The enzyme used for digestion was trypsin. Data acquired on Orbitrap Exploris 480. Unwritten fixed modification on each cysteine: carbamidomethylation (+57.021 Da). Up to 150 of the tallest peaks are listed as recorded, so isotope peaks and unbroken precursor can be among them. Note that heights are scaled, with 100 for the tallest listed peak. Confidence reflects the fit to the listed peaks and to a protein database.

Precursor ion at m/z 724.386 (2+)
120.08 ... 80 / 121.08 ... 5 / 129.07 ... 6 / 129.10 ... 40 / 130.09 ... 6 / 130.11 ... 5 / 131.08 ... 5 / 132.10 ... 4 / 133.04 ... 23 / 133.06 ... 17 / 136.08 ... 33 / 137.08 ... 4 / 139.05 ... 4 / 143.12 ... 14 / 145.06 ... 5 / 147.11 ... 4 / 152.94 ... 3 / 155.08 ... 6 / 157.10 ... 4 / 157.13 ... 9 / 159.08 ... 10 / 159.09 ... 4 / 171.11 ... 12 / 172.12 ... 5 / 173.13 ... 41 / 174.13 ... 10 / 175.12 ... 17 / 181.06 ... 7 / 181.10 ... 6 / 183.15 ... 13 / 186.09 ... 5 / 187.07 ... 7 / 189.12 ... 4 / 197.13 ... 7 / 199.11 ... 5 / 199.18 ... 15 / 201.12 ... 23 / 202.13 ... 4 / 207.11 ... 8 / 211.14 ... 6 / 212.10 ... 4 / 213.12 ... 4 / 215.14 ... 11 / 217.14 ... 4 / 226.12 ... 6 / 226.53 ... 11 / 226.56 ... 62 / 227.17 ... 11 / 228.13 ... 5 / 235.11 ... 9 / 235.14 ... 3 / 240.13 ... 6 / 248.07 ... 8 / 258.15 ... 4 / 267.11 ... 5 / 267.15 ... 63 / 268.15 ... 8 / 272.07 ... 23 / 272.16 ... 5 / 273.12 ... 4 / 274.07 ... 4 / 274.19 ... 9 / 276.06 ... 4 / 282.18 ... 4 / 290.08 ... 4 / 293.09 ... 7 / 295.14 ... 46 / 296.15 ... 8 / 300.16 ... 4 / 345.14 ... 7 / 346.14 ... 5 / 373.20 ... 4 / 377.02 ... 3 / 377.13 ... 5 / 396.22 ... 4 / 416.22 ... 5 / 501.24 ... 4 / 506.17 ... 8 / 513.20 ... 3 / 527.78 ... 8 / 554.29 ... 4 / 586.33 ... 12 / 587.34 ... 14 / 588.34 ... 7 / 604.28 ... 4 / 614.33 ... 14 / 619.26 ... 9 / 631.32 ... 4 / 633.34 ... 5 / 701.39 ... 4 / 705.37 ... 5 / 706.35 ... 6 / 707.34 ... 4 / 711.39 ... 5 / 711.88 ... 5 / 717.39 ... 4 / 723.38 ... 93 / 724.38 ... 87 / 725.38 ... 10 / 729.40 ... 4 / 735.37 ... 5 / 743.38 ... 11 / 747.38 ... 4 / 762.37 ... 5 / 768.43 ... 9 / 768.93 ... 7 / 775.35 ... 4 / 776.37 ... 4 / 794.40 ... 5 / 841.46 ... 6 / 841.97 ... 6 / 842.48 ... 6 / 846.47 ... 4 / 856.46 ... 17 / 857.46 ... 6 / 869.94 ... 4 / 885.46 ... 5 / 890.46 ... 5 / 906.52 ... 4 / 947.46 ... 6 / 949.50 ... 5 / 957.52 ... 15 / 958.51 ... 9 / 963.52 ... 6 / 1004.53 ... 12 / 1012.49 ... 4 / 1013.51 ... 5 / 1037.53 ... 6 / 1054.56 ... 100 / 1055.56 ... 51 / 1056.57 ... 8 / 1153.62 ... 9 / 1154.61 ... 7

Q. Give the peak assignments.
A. y1 = 175.12; y4 = 614.33; y5 = 743.38; y6 = 856.46; y7 = 957.52; y8 = 1054.56; y8²⁺ = 527.78; y9 = 1153.62; b2 = 295.14; y8-NH3 = 1037.53; a2 = 267.15; precursor²⁺ = 724.38; int PTLEYL = 717.39; F immonium = 120.08; Y immonium = 136.08; F immonium 13C = 121.08; Y immonium 13C = 137.08; a2 13C = 268.15; b2 13C = 296.15; y8 13C = 1055.56; y8 13C2 = 1056.57

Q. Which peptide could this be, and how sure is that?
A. FFVPTLEYLYR (prob. 99%)

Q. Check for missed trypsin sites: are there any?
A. The peptide contains none.

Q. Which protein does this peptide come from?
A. EDD domain protein, DegV family (Ferpe_0892, H9UBW1), residues 154 to 164.

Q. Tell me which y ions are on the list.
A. y1, y4, y5, y6, y7, y8 and y9.

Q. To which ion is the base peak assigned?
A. The signal at m/z 1054.56 is annotated y8: the last 8 residues (PTLEYLYR), charge 1+.